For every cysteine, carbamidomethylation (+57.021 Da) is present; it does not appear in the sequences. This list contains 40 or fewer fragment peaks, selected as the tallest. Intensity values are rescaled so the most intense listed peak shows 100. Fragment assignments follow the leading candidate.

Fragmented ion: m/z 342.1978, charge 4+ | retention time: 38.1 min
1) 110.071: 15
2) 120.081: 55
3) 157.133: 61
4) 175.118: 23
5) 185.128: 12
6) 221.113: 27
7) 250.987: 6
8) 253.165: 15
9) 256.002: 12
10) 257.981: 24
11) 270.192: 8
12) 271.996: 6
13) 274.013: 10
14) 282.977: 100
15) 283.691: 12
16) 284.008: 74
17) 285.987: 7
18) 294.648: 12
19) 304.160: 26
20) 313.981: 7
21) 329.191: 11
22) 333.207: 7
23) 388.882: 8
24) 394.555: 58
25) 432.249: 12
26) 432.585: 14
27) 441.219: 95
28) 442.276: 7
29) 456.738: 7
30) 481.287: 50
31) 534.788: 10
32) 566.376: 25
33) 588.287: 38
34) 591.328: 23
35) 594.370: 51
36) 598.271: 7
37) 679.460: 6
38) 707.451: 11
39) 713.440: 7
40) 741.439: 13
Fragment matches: 441.219 = y(3), 157.133 = a(2), 394.555 = y(9)^3, 120.081 = imm. F, 481.287 = int LRPN, 588.287 = y(4), 221.113 = y(3)^2, 304.160 = y(2), 175.118 = y(1), 591.328 = y(9)^2, 110.071 = imm. H, 432.585 = y(10)^3 isotope, 294.648 = y(4)^2, 432.249 = y(10)^3, 185.128 = b(2), 534.788 = y(8)^2, 270.192 = int LR, 456.738 = y(7)^2, 333.207 = b(6)^2
Proposed sequence: ALLRPNLFHER (prob. 99%)
Modified residues: none
Molecular formula: C62H100N20O15
Calculated monoisotopic mass: 1364.7677 Da
From protein: Thioredoxin domain-containing protein 3 (NME8, Q8N427)
Position in protein: 320-330
Measured neutral mass: 1364.762 Da
Stretches of unproven order: P5-N6

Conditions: Source species: Homo sapiens. The data were collected using HCD fragmentation.